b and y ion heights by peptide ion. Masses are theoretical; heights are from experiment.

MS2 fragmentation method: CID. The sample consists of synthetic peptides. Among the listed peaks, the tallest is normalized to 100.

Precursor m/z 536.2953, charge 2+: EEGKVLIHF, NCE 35
BEGIN PEAKS
166.086 ... 17 [y1]
259.092 ... 3 [b2]
265.160 ... 1 [y4 2+]
272.142 ... 5 [b5 2+]
303.145 ... 36 [y2]
316.114 ... 1 [b3]
385.226 ... 4 [b7 2+]
407.253 ... 26 [y7 2+]
416.229 ... 13 [y3]
453.756 ... 100 [b8 2+]
471.774 ... 17 [y8 2+]
529.313 ... 21 [y4]
543.277 ... 1 [b5]
628.382 ... 19 [y5]
656.361 ... 4 [b6]
756.477 ... 3 [y6]
769.445 ... 17 [b7]
813.498 ... 23 [y7]
906.504 ... 7 [b8]
942.541 ... 1 [y8]
END PEAKS

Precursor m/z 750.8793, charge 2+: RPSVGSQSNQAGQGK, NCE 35
BEGIN PEAKS
254.161 ... 43 [b2]
332.193 ... 22 [y3]
389.214 ... 80 [y4]
460.251 ... 56 [y5]
497.283 ... 22 [b5]
521.257 ... 16 [b10 2+]
556.776 ... 100 [b11 2+]
585.286 ... 30 [b12 2+]
588.310 ... 14 [y6]
624.302 ... 20 [y13 2+]
649.316 ... 15 [b13 2+]
672.829 ... 54 [y14 2+]
677.827 ... 22 [b14 2+]
702.353 ... 57 [y7]
712.374 ... 90 [b7]
789.385 ... 18 [y8]
799.406 ... 59 [b8]
913.449 ... 45 [b9]
1041.507 ... 60 [b10]
1061.497 ... 40 [y11]
1112.544 ... 79 [b11]
1169.566 ... 65 [b12]
1247.597 ... 52 [y13]
1297.624 ... 99 [b13]
1344.650 ... 20 [y14]
1354.646 ... 20 [b14]
END PEAKS

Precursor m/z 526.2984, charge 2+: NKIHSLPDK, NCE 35
BEGIN PEAKS
147.113 ... 1 [y1]
243.145 ... 24 [b2]
247.148 ... 1 [b4 2+]
262.140 ... 5 [y2]
280.158 ... 1 [y5 2+]
290.664 ... 1 [b5 2+]
347.206 ... 1 [b6 2+]
348.687 ... 1 [y6 2+]
356.229 ... 39 [b3]
359.193 ... 49 [y3]
405.229 ... 3 [y7 2+]
453.246 ... 8 [b8 2+]
469.277 ... 17 [y8 2+]
472.277 ... 12 [y4]
493.288 ... 24 [b4]
559.309 ... 34 [y5]
580.320 ... 7 [b5]
693.404 ... 40 [b6]
696.367 ... 100 [y6]
790.457 ... 2 [b7]
809.452 ... 75 [y7]
905.484 ... 23 [b8]
937.547 ... 1 [y8]
END PEAKS

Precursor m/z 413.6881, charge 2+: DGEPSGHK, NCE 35
BEGIN PEAKS
147.113 ... 1 [y1]
173.056 ... 9 [b2]
263.143 ... 4 [y5 2+]
284.172 ... 12 [y2]
302.098 ... 26 [b3]
327.664 ... 1 [y6 2+]
341.193 ... 2 [y3]
356.175 ... 35 [y7 2+]
399.151 ... 7 [b4]
428.225 ... 1 [y4]
486.183 ... 3 [b5]
525.278 ... 100 [y5]
543.205 ... 1 [b6]
654.321 ... 2 [y6]
680.263 ... 6 [b7]
711.342 ... 1 [y7]
END PEAKS

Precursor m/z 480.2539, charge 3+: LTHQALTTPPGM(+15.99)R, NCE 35
BEGIN PEAKS
175.119 ... 3 [y1]
190.092 ... 1 [y3 2+]
215.139 ... 1 [b2]
238.618 ... 2 [y4 2+]
276.150 ... 1 [b5 2+]
287.144 ... 100 [y5 2+]
332.692 ... 5 [b6 2+]
337.668 ... 14 [y6 2+]
352.198 ... 2 [b3]
379.176 ... 3 [y3]
383.216 ... 8 [b7 2+]
388.192 ... 37 [y7 2+]
433.740 ... 68 [b8 2+]
476.229 ... 7 [y4]
480.253 ... 1 [y9 2+]
480.257 ... 1 [b4]
530.793 ... 2 [b10 2+]
544.282 ... 2 [y10 2+]
551.294 ... 2 [b5]
559.304 ... 1 [b11 2+]
573.281 ... 70 [y5]
612.811 ... 3 [y11 2+]
663.335 ... 3 [y12 2+]
664.378 ... 10 [b6]
674.329 ... 7 [y6]
765.425 ... 6 [b7]
775.377 ... 4 [y7]
866.473 ... 21 [b8]
959.498 ... 1 [y9]
1117.600 ... 1 [b11]
END PEAKS

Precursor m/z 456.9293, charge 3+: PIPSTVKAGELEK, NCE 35
BEGIN PEAKS
147.113 ... 1 [y1]
195.123 ... 1 [y3 2+]
211.144 ... 6 [b2]
276.155 ... 1 [y2]
288.155 ... 1 [y5 2+]
308.197 ... 1 [b3]
323.674 ... 1 [y6 2+]
362.224 ... 1 [b7 2+]
387.721 ... 1 [y7 2+]
389.239 ... 1 [y3]
395.229 ... 1 [b4]
397.742 ... 1 [b8 2+]
426.253 ... 1 [b9 2+]
487.779 ... 1 [y9 2+]
490.774 ... 1 [b10 2+]
496.277 ... 1 [b5]
518.282 ... 1 [y4]
531.295 ... 1 [y10 2+]
575.304 ... 1 [y5]
579.822 ... 100 [y11 2+]
595.345 ... 1 [b6]
611.838 ... 1 [b12 2+]
636.364 ... 2 [y12 2+]
646.341 ... 1 [y6]
723.440 ... 1 [b7]
774.436 ... 1 [y7]
873.504 ... 1 [y8]
974.552 ... 1 [y9]
980.541 ... 1 [b10]
1061.584 ... 1 [y10]
END PEAKS

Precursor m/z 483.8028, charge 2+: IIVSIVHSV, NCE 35
BEGIN PEAKS
205.118 ... 2 [y2]
227.175 ... 39 [b2]
321.184 ... 1 [y6 2+]
326.244 ... 11 [b3]
342.177 ... 4 [y3]
370.719 ... 5 [y7 2+]
413.276 ... 4 [b4]
425.263 ... 9 [b8 2+]
427.261 ... 1 [y8 2+]
441.246 ... 25 [y4]
526.360 ... 9 [b5]
554.330 ... 6 [y5]
625.428 ... 2 [b6]
641.362 ... 26 [y6]
740.430 ... 100 [y7]
762.487 ... 4 [b7]
849.519 ... 1 [b8]
853.514 ... 2 [y8]
END PEAKS

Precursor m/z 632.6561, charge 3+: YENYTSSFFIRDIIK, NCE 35
BEGIN PEAKS
187.144 ... 1 [y3 2+]
260.197 ... 1 [y2]
293.113 ... 9 [b2]
322.708 ... 1 [y5 2+]
373.281 ... 1 [y3]
379.250 ... 1 [y6 2+]
407.156 ... 2 [b3]
452.784 ... 1 [y7 2+]
488.308 ... 1 [y4]
526.319 ... 1 [y8 2+]
570.219 ... 3 [b4]
613.351 ... 3 [y10 2+]
644.409 ... 1 [y5]
663.874 ... 21 [y11 2+]
671.267 ... 1 [b5]
704.830 ... 1 [b11 2+]
745.406 ... 17 [y12 2+]
757.493 ... 1 [y6]
758.299 ... 1 [b6]
762.344 ... 1 [b12 2+]
802.428 ... 100 [y13 2+]
818.886 ... 1 [b13 2+]
866.949 ... 13 [y14 2+]
875.428 ... 1 [b14 2+]
904.561 ... 1 [y7]
992.400 ... 1 [b8]
1051.630 ... 1 [y8]
1138.662 ... 1 [y9]
1139.468 ... 1 [b9]
1225.694 ... 1 [y10]
1252.552 ... 1 [b10]
1326.742 ... 1 [y11]
1489.805 ... 1 [y12]
1523.680 ... 1 [b12]
1603.848 ... 1 [y13]
1636.764 ... 1 [b13]
END PEAKS

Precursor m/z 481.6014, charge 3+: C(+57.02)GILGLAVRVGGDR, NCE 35
BEGIN PEAKS
174.087 ... 1 [y3 2+]
175.119 ... 3 [y1]
218.059 ... 7 [b2]
252.132 ... 1 [y5 2+]
290.146 ... 1 [y2]
330.183 ... 3 [y6 2+]
331.143 ... 38 [b3]
347.167 ... 1 [y3]
379.717 ... 4 [y7 2+]
404.189 ... 2 [y4]
415.236 ... 9 [y8 2+]
444.228 ... 9 [b4]
470.773 ... 3 [b9 2+]
471.778 ... 11 [y9 2+]
500.288 ... 45 [y10 2+]
501.249 ... 28 [b5]
503.257 ... 1 [y5]
548.818 ... 1 [b11 2+]
556.830 ... 100 [y11 2+]
577.329 ... 11 [b12 2+]
613.372 ... 26 [y12 2+]
614.333 ... 5 [b6]
634.843 ... 1 [b13 2+]
641.883 ... 10 [y13 2+]
659.358 ... 1 [y6]
685.370 ... 1 [b7]
758.427 ... 1 [y7]
784.439 ... 1 [b8]
829.464 ... 1 [y8]
940.540 ... 1 [b9]
END PEAKS

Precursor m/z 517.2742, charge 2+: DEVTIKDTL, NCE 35
BEGIN PEAKS
233.150 ... 5 [y2]
238.639 ... 1 [y4 2+]
245.077 ... 67 [b2]
295.181 ... 1 [y5 2+]
344.145 ... 41 [b3]
348.177 ... 3 [y3]
395.239 ... 6 [y7 2+]
401.203 ... 1 [b7 2+]
445.193 ... 21 [b4]
451.727 ... 19 [b8 2+]
459.761 ... 22 [y8 2+]
476.271 ... 35 [y4]
558.277 ... 11 [b5]
589.356 ... 31 [y5]
686.372 ... 3 [b6]
690.403 ... 100 [y6]
789.472 ... 54 [y7]
801.399 ... 8 [b7]
902.447 ... 28 [b8]
918.514 ... 1 [y8]
END PEAKS